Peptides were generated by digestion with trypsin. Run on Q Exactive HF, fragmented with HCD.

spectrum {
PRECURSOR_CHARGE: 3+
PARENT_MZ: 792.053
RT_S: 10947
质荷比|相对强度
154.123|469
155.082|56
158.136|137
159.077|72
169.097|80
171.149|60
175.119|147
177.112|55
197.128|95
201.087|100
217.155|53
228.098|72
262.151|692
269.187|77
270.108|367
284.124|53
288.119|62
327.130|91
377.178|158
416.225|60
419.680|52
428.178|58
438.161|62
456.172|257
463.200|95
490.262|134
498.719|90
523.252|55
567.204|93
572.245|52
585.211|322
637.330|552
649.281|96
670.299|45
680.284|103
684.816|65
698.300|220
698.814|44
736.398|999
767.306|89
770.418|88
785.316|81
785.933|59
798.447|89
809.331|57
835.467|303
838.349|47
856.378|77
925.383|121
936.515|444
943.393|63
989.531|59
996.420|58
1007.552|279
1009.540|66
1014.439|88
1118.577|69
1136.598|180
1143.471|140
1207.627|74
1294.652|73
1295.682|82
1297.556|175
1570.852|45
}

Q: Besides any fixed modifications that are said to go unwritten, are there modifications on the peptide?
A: Yes. Modification entry: cyclisation to pyroglutamate on the N-terminus.

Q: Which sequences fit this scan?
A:
1. [Gln->pyro-Glu]-QLPGDGEELSASAEATVVFLDSR | very strong, 99%

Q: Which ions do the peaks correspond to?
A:
- 155.082: internal PG
- 159.077: internal SA
- 175.119: y(1)
- 197.128: a(2)
- 201.087: internal AE
- 262.151: y(2)
- 270.108: internal PGD
- 288.119: internal SAE
- 327.130: internal PGDG
- 377.178: y(3)
- 456.172: internal PGDGE
- 490.262: y(4)
- 585.211: internal PGDGEE
- 637.330: y(5)
- 680.284: b(7)
- 736.398: y(6)
- 809.331: b(8)
- 835.467: y(7)
- 936.515: y(8)
- 1007.552: y(9)
- 1118.577: y(10)-H2O
- 1136.598: y(10)
- 1207.627: y(11)
- 1294.652: y(12)